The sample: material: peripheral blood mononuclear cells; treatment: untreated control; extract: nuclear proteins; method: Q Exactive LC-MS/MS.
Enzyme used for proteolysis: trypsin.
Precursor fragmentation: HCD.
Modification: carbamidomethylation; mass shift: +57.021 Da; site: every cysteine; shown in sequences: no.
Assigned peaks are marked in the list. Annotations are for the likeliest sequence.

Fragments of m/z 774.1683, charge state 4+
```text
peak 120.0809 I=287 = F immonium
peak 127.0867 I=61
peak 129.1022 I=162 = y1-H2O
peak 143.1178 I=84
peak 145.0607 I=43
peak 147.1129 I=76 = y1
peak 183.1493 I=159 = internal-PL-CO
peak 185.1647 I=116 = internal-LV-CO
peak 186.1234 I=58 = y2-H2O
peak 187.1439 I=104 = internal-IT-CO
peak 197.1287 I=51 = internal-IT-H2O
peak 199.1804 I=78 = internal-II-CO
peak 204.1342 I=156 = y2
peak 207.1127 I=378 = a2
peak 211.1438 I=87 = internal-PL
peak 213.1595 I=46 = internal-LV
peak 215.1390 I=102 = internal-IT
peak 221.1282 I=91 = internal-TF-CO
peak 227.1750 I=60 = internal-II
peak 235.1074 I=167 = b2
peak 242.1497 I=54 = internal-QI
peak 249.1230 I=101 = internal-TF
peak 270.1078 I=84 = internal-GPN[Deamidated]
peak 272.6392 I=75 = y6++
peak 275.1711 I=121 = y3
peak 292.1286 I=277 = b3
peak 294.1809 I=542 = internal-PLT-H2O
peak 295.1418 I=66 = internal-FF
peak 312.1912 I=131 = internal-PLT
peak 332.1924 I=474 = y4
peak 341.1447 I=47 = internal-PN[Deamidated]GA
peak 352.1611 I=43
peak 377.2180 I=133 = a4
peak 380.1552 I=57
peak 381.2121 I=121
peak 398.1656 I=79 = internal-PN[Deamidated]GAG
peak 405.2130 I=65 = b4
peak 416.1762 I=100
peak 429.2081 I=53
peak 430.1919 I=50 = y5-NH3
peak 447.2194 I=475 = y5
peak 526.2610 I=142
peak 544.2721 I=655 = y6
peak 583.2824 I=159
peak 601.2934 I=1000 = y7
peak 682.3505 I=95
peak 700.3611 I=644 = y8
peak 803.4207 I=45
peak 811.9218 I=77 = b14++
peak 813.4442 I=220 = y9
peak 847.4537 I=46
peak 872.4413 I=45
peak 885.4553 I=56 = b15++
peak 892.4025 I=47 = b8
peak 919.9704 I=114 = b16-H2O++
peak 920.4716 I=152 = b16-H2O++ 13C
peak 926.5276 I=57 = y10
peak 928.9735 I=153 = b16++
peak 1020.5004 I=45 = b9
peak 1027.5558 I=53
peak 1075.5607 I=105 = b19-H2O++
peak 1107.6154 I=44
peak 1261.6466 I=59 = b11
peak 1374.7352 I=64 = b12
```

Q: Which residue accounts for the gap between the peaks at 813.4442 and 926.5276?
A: Observed 113.0834, residue mass 113.0841, matched to leucine or isoleucine (L/I).

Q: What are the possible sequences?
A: SFGIEDKDKQIITFFSPLTILVGPN[Deamidated]GAGK
Conf.: 0.99

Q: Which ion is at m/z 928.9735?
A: The peak at m/z 928.9735 is b16++: the first 16 residues (SFGIEDKDKQIITFFS), charge 2+.

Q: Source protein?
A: DNA repair protein RAD50 (RAD50, Q92878), residues 14 to 42.